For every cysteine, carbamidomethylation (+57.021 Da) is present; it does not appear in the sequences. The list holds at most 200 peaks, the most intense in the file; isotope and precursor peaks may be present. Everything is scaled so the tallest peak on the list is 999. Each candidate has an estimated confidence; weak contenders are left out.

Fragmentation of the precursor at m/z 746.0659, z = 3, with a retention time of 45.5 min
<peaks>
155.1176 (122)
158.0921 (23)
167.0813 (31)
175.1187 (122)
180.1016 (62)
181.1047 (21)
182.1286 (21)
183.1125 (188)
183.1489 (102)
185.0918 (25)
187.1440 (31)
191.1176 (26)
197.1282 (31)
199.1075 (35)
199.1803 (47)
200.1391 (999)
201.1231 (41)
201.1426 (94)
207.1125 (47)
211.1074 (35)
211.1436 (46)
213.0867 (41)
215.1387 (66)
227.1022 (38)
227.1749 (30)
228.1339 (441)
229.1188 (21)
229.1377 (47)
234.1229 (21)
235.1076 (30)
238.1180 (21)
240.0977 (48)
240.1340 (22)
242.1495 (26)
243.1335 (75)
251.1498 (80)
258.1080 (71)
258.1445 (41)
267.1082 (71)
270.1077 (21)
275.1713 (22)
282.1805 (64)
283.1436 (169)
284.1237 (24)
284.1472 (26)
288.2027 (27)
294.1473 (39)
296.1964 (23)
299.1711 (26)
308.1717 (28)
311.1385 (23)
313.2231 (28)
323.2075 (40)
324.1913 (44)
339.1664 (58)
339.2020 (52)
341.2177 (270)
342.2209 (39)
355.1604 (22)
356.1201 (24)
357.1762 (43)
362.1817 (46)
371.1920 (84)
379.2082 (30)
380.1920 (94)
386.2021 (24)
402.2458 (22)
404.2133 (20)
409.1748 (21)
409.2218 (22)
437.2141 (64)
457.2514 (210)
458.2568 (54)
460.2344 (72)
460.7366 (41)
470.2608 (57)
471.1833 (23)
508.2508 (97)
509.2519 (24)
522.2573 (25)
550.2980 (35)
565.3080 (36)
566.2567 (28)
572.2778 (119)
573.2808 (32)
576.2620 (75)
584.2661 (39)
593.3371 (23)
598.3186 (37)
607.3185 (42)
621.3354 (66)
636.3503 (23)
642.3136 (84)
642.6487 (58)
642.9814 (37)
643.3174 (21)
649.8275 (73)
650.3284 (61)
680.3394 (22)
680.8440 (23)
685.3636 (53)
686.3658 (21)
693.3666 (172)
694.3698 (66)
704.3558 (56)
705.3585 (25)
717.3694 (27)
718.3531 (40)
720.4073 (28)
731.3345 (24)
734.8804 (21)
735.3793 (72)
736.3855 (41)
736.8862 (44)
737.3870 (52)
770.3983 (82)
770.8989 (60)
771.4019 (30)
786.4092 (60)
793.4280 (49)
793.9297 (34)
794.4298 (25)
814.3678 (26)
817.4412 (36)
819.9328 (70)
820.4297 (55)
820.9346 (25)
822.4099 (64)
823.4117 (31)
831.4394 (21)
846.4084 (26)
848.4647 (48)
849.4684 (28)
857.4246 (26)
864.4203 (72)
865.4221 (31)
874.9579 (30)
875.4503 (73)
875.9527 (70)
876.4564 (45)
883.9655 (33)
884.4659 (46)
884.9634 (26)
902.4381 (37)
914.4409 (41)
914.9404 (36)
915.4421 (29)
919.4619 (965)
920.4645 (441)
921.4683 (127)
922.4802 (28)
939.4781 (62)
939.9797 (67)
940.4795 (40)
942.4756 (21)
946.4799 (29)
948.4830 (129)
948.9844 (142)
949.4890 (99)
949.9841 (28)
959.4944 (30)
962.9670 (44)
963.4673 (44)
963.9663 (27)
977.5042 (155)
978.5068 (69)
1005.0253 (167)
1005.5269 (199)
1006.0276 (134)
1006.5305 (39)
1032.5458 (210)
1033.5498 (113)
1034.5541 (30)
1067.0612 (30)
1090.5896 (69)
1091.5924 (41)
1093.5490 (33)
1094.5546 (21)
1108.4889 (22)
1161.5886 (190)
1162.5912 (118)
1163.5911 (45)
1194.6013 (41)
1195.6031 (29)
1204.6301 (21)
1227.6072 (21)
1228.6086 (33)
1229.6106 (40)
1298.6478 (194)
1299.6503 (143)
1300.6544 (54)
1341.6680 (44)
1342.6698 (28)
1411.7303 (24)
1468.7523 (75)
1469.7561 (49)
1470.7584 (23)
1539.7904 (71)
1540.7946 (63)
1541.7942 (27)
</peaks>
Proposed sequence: NLLEQVAGLHEIPEGAYNIR [firm]
Formula: C99H158N28O31; Error: +5.0 ppm; Share of listed intensity explained: 67%; Protein match: FeS cluster assembly protein SufB (sufB, C7GG35); Protein positions: 17-36; Organism: Roseburia intestinalis; Observed mass: 2235.176 Da
Fragment ions: 200.14 a_2+, 919.46 y_8+, 920.46 y_8+ isotope, 228.13 b_2+, 341.22 b_3+, 1032.55 y_9+, 1005.53 y_18++ isotope, 1298.65 y_11+, 1161.59 y_10+, 693.37 y_6+, 1005.03 y_18++, 1299.65 y_11+ isotope, 948.98 y_17++ isotope, 1006.03 y_18++ 2nd isotope, 948.48 y_17++, 921.47 y_8+ 2nd isotope, 175.12 y_1+, 1162.59 y_10+ isotope, 1033.55 y_9+ isotope, 183.15 int(IP-CO), 949.49 y_17++ 2nd isotope, 201.14 a_2+ isotope, 380.19 int(LHE), 371.19 int(LEQ), 770.40 y_14++, 251.15 int(LH), 1468.75 y_13+, 243.13 int(LE), 875.45 y_16-NH3++, 649.83 y_11++, 460.23 y_8++, 1539.79 y_14+, 258.11 int(EQ), 267.11 int(HE), 819.93 y_15++, 875.95 y_16-NH3++ isotope, 939.98 y_17-H2O++ isotope, 215.14 int(LE-CO), 694.37 y_6+ isotope, 437.21 int(GLHE), 822.41 y_7+, 1540.79 y_14+ isotope, 939.48 y_17-H2O++, 650.33 y_11++ isotope, 770.90 y_14++ isotope, 339.17 int(EQV-H2O), 470.26 b_4+, 820.43 y_15++ isotope, 1300.65 y_11+ 2nd isotope, 1469.76 y_13+ isotope, 240.10 int(EQ-H2O), 229.14 b_2+ isotope, 199.18 int(LL-CO), 211.14 int(IP), 362.18 int(LHE-H2O), 884.47 y_16++ isotope, 1163.59 y_10+ 2nd isotope, 876.46 y_16-NH3++ 2nd isotope, 324.19 b_3-NH3+, 357.18 int(EQV), 460.74 y_8++ isotope, 940.48 y_17-H2O++ 2nd isotope, 323.21 b_3-H2O+, 342.22 b_3+ isotope, 1006.53 y_18++ 3rd isotope, 227.10 int(PE), 902.44 y_8-NH3+, 598.32 b_5+, 565.31 y_4+, 211.11 b_2-NH3+, 199.11 int(PE-CO), 883.97 y_16++, 823.41 y_7+ isotope, 874.96 y_16-H2O++, 227.17 int(LL), 379.21 int(AGLH), 1034.55 y_9+ 2nd isotope, 771.40 y_14++ 2nd isotope, 313.22 a_3+, 949.98 y_17++ 3rd isotope, 308.17 int(GLH), 1541.79 y_14+ 2nd isotope, 288.20 y_2+, 299.17 int(QVA), 242.15 int(AGL), 884.96 y_16++ 2nd isotope, 820.93 y_15++ 2nd isotope, 284.12 int(PEG), 1411.73 y_12+, 1470.76 y_13+ 2nd isotope, 158.09 y_1-NH3+, 636.35 y_5+, 355.16 int(PEGA), 402.25 y_3+, 734.88 y_13++, 1204.63 b_11+
Further peaks fit a co-eluting peptide: YAPIQSGIM[Oxidation]VTIHAYTGDQMTLDGPQR, charge 4, m/z 745.62; its peaks: 235.11 b_2+, 457.25 y_4+, 572.28 y_5+, 685.36 y_6+, 786.41 y_7+

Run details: The sample was sourced from Roseburia intestinalis L1-82. Sample details: strain: L1-82; genome: PRJNA30005; medium: YCFA with 0.5% glucose; time: mid-exponential phase. Proteins were subjected to digestion with trypsin. How were the spectra acquired? On Q Exactive, using HCD.